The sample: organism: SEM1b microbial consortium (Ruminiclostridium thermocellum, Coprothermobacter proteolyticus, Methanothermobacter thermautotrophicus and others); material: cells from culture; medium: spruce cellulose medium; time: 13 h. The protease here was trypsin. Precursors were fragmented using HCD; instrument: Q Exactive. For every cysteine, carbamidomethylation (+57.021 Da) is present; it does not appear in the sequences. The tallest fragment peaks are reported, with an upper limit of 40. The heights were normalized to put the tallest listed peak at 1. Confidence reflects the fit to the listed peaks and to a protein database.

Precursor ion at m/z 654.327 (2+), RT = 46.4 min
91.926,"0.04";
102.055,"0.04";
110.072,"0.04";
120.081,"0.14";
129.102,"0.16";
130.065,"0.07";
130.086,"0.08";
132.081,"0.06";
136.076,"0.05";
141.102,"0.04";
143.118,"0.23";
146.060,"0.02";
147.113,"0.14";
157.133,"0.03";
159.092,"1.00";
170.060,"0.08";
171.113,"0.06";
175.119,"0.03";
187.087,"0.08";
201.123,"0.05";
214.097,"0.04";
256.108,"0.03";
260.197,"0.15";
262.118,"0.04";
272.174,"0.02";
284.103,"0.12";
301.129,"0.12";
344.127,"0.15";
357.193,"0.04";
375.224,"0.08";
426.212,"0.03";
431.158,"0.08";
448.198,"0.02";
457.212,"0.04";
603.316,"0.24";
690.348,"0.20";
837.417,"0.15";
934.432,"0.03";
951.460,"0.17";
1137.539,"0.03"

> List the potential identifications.
1. GLWNFSPMDLK (confidence 0.99)

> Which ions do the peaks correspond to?
y_1 +K at 147.11, y_2 +L at 260.20, y_3 +D at 375.22, y_5 +PM at 603.32, y_6 +S at 690.35, y_7 +F at 837.42, y_8 +N at 951.46, y_9 +W at 1137.54, b_2 +GL at 171.11, b_3 +W at 357.19, y_1-H2O at 129.10, y_1-NH3 at 130.09, y_8-NH3 at 934.43, a_2 at 143.12, int(NF) at 262.12, int(WN) at 301.13, int(PMD) at 344.13, int(SPMD) at 431.16, int(WNF) at 448.20, int(PMDL) at 457.21, Imm-F at 120.08, Imm-W at 159.09

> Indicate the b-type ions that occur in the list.
b2 and b3.